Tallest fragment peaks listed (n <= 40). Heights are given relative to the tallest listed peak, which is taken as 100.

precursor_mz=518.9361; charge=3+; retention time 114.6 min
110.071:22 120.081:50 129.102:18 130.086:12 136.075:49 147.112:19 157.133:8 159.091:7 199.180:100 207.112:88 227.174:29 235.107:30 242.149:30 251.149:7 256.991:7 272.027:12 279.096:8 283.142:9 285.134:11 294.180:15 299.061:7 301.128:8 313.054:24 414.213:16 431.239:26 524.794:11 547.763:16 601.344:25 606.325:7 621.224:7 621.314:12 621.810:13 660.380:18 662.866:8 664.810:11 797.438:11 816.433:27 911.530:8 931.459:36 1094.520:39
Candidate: IISFYDSQGIHFK 0.99
PTMs: none; Molecular formula: C74H107N17O20; Precursor error: -0.9 ppm; From protein: Sentrin-specific protease 5 (SENP5, Q96HI0); Position in protein: 658-670; Species: Homo sapiens; Observed mass: 1553.786 Da
Peak assignments:
- 110.071: H immonium
- 120.081: F immonium
- 129.102: y1-H2O
- 130.086: y1-NH3
- 136.075: Y immonium
- 147.112: y1
- 199.180: a2
- 207.112: internal SF-CO
- 227.174: b2
- 235.107: internal SF
- 251.149: internal IH
- 279.096: internal YD
- 285.134: internal HF
- 294.180: y2
- 414.213: y3-NH3
- 431.239: y3
- 547.763: y9++
- 601.344: y5
- 606.325: b5-H2O
- 664.810: y11++
- 816.433: y7
- 931.459: y8
- 1094.520: y9

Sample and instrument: Sample organism: Homo sapiens. The sample: strain: K562; treatment: none (nuclear proteome); extract: nuclear extract, FASP digest; method: label-free, SAX fractionation; fraction: SAX pH 5. Digestion of the proteins employed trypsin. Acquired with HCD fragmentation.